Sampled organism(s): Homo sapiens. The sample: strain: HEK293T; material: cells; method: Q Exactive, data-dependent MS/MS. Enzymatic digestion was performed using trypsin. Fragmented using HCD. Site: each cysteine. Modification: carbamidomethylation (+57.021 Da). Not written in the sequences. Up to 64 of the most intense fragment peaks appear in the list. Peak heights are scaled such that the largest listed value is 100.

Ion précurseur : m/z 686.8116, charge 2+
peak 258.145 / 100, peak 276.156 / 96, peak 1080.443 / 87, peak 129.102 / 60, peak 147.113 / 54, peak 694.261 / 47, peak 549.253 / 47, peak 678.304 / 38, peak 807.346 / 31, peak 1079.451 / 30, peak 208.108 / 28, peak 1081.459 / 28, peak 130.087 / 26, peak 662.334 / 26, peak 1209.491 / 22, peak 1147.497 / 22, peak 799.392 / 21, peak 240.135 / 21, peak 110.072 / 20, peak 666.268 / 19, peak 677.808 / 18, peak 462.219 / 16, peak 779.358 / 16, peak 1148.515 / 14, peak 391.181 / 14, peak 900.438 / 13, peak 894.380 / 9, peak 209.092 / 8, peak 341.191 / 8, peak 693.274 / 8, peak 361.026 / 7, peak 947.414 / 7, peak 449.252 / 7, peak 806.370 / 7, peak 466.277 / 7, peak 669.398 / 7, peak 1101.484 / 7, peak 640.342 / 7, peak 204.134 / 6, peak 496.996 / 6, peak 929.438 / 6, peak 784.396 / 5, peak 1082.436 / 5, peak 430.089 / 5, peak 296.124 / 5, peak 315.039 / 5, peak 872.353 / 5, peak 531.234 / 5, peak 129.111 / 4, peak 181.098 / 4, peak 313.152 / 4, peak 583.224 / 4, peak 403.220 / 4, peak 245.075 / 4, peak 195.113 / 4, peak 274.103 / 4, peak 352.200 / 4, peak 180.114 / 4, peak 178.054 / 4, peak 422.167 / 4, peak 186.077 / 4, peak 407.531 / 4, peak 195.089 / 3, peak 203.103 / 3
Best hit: QPSCTHISADEK
P(correct): 0.99
Elemental formula: C55H89N17O22S | Intensity explained: 78% | Source protein: MAX gene-associated protein (MGA, Q8IWI9) | Residues: 2379-2390 | Measured neutral mass: 1371.609 Da | Order not fixed by the main ion series: Q1-P2
Matched peaks: 147.113 y1 | 276.156 y2 | 391.181 y3 | 462.219 y4 | 549.253 y5 | 662.334 y6 | 799.392 y7 | 900.438 y8 | 1147.497 y10 | 313.152 b3 | 129.102 y1-H2O | 130.087 y1-NH3 | 258.145 y2-H2O | 531.234 y5-H2O | 208.108 b2-H2O | 209.092 b2-NH3 | 296.124 b3-NH3 | 693.274 b6-H2O | 694.261 b6-NH3 | 806.370 b7-H2O | 807.346 b7-NH3 | 894.380 b8-NH3 | 1079.451 b10-H2O | 1080.443 b10-NH3 | 1209.491 b11-NH3 | 677.808 prec-H2O++ | 678.304 prec-NH3++ | 245.075 int(DE) | 274.103 int(SAD) | 352.200 int(THI) | 583.224 int(PSCTH) | 110.072 imm H